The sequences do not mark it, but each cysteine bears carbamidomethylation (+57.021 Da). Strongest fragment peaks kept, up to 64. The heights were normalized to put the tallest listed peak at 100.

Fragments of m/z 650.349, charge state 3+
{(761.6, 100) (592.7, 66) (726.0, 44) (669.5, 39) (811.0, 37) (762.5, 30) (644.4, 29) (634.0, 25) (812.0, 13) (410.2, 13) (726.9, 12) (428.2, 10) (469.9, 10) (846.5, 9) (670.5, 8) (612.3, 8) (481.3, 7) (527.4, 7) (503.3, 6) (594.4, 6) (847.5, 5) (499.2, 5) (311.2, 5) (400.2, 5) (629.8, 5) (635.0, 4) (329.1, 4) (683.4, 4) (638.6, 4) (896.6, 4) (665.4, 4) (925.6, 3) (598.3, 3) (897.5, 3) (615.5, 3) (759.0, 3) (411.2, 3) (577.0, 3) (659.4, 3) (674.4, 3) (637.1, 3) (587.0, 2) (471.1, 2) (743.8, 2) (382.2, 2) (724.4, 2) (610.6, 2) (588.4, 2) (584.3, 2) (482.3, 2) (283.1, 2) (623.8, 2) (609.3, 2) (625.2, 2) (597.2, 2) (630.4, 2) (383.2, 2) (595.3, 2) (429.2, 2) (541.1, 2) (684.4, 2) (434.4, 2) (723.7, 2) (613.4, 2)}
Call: VGTAVAIANVDAHAGVPGAMK, 99%
Bond coverage: 13 of 20
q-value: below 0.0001
Source protein: Ribulokinase (araB, A0AAC9QUT7)
Taxon: Eubacterium limosum
Observed mass: 1948.025 Da
Residues whose order the peaks leave open: G2-T3, A12-A14, P17-K21
Fragment assignments: b4-H2O = 311.2 | b4 = 329.1 | b5-H2O = 410.2 | b5-H2O M+1 = 411.2 | b5 = 428.2 | b5 M+1 = 429.2 | y10++ = 469.9 | b6-H2O = 481.3 | b6-H2O M+1 = 482.3 | b6 = 499.2 | y5 = 503.3 | y11++ = 527.4 | y12++ = 577.0 | b7 = 612.3 | b7 M+1 = 613.4 | y13++ = 634.0 | parent-H2O+++ = 644.4 | y7 = 659.4 | y14++ = 669.5 | b15++ = 674.4 | b8 = 683.4 | b8 M+1 = 684.4 | y15++ = 726.0 | y16++ = 761.6 | y17++ = 811.0 | y18++ = 846.5 | b10 = 896.6 | y20++ = 925.6

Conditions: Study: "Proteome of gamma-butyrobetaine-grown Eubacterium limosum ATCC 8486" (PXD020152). Sample species: Eubacterium limosum. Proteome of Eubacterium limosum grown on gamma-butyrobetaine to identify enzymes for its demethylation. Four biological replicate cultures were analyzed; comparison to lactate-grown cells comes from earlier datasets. Conditions of this sample: strain: ATCC 8486; genome: CP019962.1; material: cells; treatment: gamma-butyrobetaine as growth substrate; dose: 50 mM; medium: defined anaerobic low salt medium. Digestion protease: trypsin. Tandem mass spectra were obtained on Orbitrap Fusion. Fragments were measured at unit resolution, so match them within 0.5 m/z.